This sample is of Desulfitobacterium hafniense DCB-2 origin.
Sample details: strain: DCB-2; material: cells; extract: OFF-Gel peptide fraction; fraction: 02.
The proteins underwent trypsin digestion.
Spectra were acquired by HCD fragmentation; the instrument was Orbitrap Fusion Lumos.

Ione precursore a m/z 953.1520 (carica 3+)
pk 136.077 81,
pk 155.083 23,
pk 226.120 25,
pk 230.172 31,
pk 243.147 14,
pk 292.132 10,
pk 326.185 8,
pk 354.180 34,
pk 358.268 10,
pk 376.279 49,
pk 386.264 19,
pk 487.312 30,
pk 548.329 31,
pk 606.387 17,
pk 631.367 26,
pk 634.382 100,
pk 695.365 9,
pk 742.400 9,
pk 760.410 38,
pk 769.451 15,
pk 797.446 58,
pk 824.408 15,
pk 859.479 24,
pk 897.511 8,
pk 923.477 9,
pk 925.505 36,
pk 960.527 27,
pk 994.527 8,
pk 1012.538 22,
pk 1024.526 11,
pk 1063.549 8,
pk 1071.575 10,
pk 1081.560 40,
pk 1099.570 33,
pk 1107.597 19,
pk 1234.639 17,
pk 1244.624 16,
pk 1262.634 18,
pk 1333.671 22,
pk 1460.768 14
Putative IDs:
#1 (+229.16)-GVTFYQSSYAPGAQFTVEM(+15.99)GDK(+229.16) (near certain, 99%)
Mass error: +10.3 ppm
Explained intensity: 96%
Backbone bonds with an ion: 15 of 21
Protein match: ResB family protein (Dhaf_3358, B8G2M6)
Observed mass: 2856.434 Da
Order not shown by the fragments: G1-V2, P11-F15, G20-D21
Peak assignments:
136.077 imm. Y
155.083 int. PG
226.120 int. APG
230.172 whole tag
292.132 int. YQ
354.180 int. PGAQ
358.268 a2
376.279 y1
386.264 b2
487.312 b3
548.329 y3
606.387 a4
631.367 y4-CH4SO
634.382 b4
695.365 y4
760.410 y5-CH4SO
769.451 a5
797.446 b5
824.408 y5
859.479 y6-CH4SO
897.511 a6
923.477 y6
925.505 b6
960.527 y7-CH4SO
994.527 b7-H2O
1012.538 b7
1024.526 y7
1071.575 a8
1081.560 b8-H2O
1099.570 b8
1107.597 y8-CH4SO
1234.639 a9
1244.624 b9-H2O
1262.634 b9
1333.671 b10
1460.768 y12-CH4SO